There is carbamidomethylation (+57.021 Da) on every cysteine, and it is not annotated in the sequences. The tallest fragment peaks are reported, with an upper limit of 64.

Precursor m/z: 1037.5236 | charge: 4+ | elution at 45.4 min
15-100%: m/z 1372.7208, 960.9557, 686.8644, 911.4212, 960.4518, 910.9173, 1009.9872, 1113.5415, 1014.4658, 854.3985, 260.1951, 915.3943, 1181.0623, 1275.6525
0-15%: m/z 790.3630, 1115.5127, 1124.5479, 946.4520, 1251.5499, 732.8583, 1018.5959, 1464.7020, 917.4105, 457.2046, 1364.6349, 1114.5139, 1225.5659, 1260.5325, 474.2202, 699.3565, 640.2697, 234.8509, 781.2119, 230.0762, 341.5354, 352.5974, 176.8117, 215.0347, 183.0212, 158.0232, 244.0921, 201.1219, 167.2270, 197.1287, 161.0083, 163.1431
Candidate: MLGFLHNDGEHLVDQNVVLDNSTIIPPCFIGENVVLK (90%)
Calculated mass: 4146.0918 Da
Explained intensity: 58%
Bond coverage: 10 of 36
Taxon: Flavobacterium johnsoniae
Measured neutral mass: 4146.065 Da
Marked peaks: 230.0762 (ND internal); 244.0921 (DQ internal); 260.1951 (y2+); 457.2046 (VDQN internal); 686.8644 (y12++); 699.3565 (b6+); 910.9173 (b16++); 911.4212 (b16++ iso1); 960.4518 (b17++); 960.9557 (b17++ iso1); 1009.9872 (b18++); 1018.5959 (y9+); 1181.0623 (b21++); 1251.5499 (b11+); 1364.6349 (b12+); 1372.7208 (y12+)

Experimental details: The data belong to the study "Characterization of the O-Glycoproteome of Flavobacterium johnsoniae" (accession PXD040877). Source species: Flavobacterium johnsoniae UW101. Sample conditions: strain: UW101; material: soluble fraction; extract: SDS-PAGE gel bands, trypsin digest. The digestion used trypsin. Acquisition was done on Orbitrap Fusion Lumos.